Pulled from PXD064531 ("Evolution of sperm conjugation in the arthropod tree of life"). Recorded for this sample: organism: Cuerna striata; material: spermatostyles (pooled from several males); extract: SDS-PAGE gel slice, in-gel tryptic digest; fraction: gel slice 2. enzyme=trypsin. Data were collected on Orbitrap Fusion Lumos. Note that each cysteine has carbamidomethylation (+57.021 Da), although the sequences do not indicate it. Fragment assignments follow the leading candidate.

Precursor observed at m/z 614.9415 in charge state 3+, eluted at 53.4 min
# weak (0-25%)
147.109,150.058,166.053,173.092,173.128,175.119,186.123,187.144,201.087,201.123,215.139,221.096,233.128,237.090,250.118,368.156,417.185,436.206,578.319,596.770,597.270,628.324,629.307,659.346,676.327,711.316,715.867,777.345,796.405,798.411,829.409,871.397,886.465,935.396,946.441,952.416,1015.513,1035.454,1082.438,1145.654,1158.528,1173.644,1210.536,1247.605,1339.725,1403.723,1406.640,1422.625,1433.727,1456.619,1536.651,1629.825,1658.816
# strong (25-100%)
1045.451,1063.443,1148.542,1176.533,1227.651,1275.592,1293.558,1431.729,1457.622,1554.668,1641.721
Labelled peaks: [(166.05, "y1 +M[Oxidation]"), (237.09, "y2 +A"), (871.40, "y15++"), (368.16, "b3 +TEH"), (597.27, "b5 +TQ"), (711.32, "b6 +N"), (935.40, "b8 +HS"), (1063.44, "b9 +Q"), (1176.53, "b10 +I"), (1275.59, "b11 +V"), (1406.64, "b12 +M"), (173.09, "y2-CH4SO"), (1457.62, "y13-H2O"), (1045.45, "b9-H2O"), (1158.53, "b10-H2O"), (629.31, "b11-H2O++"), (1035.45, "a9"), (1148.54, "a10"), (1247.61, "a11"), (201.09, "internal AE")]
ID: TEHTQNHSQIVMAEAM[Oxidation] - 60%; or TEHTQNHSQIVM[Oxidation]AEAM - 40%
Measured neutral mass: 1841.803 Da